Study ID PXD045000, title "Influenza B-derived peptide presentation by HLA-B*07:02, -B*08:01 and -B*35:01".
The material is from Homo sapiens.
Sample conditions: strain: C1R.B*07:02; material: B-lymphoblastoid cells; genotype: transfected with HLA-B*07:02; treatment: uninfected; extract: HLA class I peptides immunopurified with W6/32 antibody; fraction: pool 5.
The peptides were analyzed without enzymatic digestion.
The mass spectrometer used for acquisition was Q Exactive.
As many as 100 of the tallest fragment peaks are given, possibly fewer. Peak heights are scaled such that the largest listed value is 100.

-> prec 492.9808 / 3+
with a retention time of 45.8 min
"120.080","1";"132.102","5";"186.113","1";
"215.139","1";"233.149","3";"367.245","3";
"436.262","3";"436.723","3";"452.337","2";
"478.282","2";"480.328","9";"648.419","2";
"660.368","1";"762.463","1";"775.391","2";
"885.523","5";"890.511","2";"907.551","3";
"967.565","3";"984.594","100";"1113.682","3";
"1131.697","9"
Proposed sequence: RPILPANQKLITL, probability 99%
Calculated mass: 1475.9188 Da
Share of listed intensity explained: 25%
Bonds covered: 8 of 12
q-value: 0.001
Taxon: Homo sapiens
Precursor neutral mass: 1475.921 Da
Peak labels:
b4 480.328
b10 1131.697
y1 132.102
b10-H2O 1113.682
y2 233.149
b3 367.245
a4 452.337
b8 890.511
b6 648.419
b7 762.463
y2-H2O 215.139